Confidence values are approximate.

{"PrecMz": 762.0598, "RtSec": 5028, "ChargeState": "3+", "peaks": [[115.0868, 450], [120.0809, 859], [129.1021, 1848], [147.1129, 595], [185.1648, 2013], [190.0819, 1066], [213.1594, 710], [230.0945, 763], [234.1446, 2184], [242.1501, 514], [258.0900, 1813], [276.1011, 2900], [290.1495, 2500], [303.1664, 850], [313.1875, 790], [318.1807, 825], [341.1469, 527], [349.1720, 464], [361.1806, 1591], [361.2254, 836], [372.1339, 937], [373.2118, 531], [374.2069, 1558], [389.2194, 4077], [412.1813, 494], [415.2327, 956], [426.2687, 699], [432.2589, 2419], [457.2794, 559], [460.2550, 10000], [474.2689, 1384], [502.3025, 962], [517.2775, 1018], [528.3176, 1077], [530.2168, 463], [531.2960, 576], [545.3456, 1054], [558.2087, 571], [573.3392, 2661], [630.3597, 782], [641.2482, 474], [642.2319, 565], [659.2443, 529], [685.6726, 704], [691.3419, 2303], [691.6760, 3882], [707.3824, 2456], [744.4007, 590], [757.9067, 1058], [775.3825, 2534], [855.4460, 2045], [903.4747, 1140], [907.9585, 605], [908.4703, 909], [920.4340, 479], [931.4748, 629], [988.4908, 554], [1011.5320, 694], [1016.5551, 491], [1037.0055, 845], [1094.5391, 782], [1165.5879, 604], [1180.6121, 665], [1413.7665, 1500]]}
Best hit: VLPC(cam)NWTPGAATIKPTVEDSK
Match probability: 0.99
Mass error: +0.3 ppm | Share of listed intensity explained: 28% | Backbone bonds with an ion: 10 of 20 | Measured neutral mass: 2283.158 Da | Specificity: one end was not made by the enzyme | Residues whose order the peaks leave open: V1-L2, P3-C4, N5-W6, P8-T12, P15-E18
Assignments: 129.1021 [y1-18] | 147.1129 [y1] | 185.1648 [a2] | 213.1594 [b2] | 234.1446 [y2] | 349.1720 [y3] | 691.3419 [y19(3+)] | 691.6760 [y19(3+) M+1] | 707.3824 [y14(2+)] | 757.9067 [y15(2+)] | 775.3825 [y7] | 903.4747 [y8] | 907.9585 [y17(2+)] | 1016.5551 [y9] | 1413.7665 [y14]

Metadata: Protease for the digest: trypsin. Frag. method: HCD.